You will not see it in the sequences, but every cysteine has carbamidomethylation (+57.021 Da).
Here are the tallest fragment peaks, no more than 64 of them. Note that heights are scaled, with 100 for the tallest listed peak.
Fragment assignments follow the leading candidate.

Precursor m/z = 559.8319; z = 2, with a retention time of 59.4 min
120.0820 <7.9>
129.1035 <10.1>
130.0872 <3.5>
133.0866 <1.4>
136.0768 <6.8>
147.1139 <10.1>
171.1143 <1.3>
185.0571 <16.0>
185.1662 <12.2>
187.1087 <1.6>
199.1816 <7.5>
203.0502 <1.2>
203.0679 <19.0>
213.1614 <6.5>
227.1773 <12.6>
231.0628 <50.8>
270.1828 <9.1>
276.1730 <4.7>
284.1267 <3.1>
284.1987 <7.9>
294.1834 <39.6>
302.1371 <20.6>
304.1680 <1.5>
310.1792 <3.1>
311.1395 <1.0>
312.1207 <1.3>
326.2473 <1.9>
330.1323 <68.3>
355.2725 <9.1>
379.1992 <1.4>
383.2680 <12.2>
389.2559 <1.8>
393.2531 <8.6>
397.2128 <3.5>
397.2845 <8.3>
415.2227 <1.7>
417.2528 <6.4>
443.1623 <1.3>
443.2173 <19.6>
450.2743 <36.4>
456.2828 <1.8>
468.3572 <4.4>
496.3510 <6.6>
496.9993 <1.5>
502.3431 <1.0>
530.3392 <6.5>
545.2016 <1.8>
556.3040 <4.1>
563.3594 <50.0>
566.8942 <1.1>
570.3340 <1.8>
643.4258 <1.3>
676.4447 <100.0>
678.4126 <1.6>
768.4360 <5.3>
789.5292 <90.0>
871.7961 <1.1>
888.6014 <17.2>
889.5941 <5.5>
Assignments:
ion	m/z
y1	147.1139
y2	294.1834
y3	393.2531
y4	450.2743
y5	563.3594
y6	676.4447
y7	789.5292
y8	888.6014
b2	231.0628
b3	330.1323
b4	443.2173
b5	556.3040
y1-18	129.1035
y1-17	130.0872
y2-18	276.1730
b3-18	312.1207
a2	203.0679
a3	302.1371
a4	415.2227
int(IG)	171.1143
int(VI-28)	185.1662
int(II-28)	199.1816
int(VI)	213.1614
int(II)	227.1773
int(IGV)	270.1828
int(IIG)	284.1987
int(GVF)	304.1680
int(VII)	326.2473
int(IIGV)	383.2680
int(IIIG)	397.2845
int(IGVF)	417.2528
imm. F	120.0820
Proposed sequence: DDVIIIGVFK
P(correct): 99%
Alternative assignments: n/a
Modified residues: none | Chemical formula: C53H87N11O15 | Calculated monoisotopic mass: 1117.6383 Da | Source protein: Protein disulfide-isomerase A4 (PDIA4, P13667) | Organism: Homo sapiens | Observed mass: 1117.649 Da | Residues whose order the peaks leave open: none

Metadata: Sample organism: Homo sapiens. Which fragmentation method? HCD.